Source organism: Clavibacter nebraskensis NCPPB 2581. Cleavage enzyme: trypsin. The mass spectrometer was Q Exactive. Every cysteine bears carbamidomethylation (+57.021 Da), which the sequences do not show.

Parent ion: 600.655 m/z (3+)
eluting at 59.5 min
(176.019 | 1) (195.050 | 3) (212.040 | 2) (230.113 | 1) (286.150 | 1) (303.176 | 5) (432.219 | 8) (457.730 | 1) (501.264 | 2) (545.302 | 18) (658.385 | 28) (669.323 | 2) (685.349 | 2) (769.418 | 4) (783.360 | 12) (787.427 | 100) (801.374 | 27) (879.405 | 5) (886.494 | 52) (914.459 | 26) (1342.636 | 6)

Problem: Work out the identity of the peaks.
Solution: 303.176 [y2 +QR], 432.219 [y3 +E], 545.302 [y4 +L], 658.385 [y5 +I], 787.427 [y6 +E], 886.494 [y7 +V], 230.113 [b2 +TQ], 501.264 [b5 +GLT], 801.374 [b8 +GEN], 914.459 [b9 +L], 286.150 [y2-NH3], 769.418 [y6-H2O], 669.323 [b7-H2O], 783.360 [b8-H2O]

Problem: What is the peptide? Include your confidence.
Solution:
1. TQGLTGENLVEILEQR (prob. 99%)

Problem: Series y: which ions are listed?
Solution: y2, y3, y4, y5, y6 and y7.

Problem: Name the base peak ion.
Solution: m/z 787.427 is due to y6, that is, the last 6 residues (EILEQR), charge 1+.

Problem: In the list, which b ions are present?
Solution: b2, b5, b8 and b9.